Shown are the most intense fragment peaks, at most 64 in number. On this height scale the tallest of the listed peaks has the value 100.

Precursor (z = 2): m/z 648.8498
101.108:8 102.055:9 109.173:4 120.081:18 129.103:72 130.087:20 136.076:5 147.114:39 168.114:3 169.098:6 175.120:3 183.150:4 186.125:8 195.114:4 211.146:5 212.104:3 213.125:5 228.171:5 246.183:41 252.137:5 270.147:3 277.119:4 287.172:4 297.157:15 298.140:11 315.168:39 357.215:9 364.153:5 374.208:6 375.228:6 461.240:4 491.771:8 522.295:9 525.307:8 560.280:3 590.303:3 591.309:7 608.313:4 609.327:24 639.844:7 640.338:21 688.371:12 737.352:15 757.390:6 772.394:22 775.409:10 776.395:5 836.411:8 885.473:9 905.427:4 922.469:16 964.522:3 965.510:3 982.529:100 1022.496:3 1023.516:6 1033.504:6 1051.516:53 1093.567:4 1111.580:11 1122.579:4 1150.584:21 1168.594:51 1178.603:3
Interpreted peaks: 147.114 [y1], 246.183 [y2], 375.228 [y3], 522.295 [y4], 609.327 [y5], 772.394 [y6], 885.473 [y7], 982.529 [y8], 491.771 [y8++], 1111.580 [y9], 1168.594 [y10], 186.125 [b2], 315.168 [b3], 525.307 [b5], 688.371 [b6], 775.409 [b7], 922.469 [b8], 1051.516 [b9], 1150.584 [b10], 129.103 [y1-H2O], 130.087 [y1-NH3], 228.171 [y2-H2O], 357.215 [y3-H2O], 964.522 [y8-H2O], 965.510 [y8-NH3], 1093.567 [y9-H2O], 168.114 [b2-H2O], 169.098 [b2-NH3], 297.157 [b3-H2O], 298.140 [b3-NH3], 757.390 [b7-H2O], 1033.504 [b9-H2O], 101.108 [a1], 287.172 [a3], 1023.516 [a9], 639.844 [precursor-H2O++], 640.338 [precursor-NH3++], 183.150 [int PL-CO], 211.146 [int PL], 277.119 [int FE], 364.153 [int SFE], 374.208 [int PLY], 461.240 [int PLYS], 608.313 [int PLYSF], 737.352 [int PLYSFE], 102.055 [imm. E], 120.081 [imm. F], 136.076 [imm. Y]
Rank 1: KGEPLYSFEVK
Confidence: 0.99
Modifications: none; Precursor mass error: +6.9 ppm; Share of listed intensity explained: 92%; Backbone bonds with an ion: 10 of 10; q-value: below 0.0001; Protein match: Membrane fusion protein biotin-lipoyl like domain-containing protein (C3Y92_05345, A0A4P6HI28); Position in protein: 69-79; Precursor neutral mass: 1295.685 Da; Residues the ladder does not order: none

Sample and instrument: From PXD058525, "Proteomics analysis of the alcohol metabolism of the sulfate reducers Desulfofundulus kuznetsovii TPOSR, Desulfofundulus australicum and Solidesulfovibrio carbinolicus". Sample conditions: material: cells; genotype: wild type; treatment: electron donor: methanol; dose: 20 mM; medium: sulfate basal medium with cobalt and vitamin B12; time: mid-exponential phase. Protein cleavage by trypsin. Acquisition details: instrument Orbitrap Exploris 480, fragmentation HCD.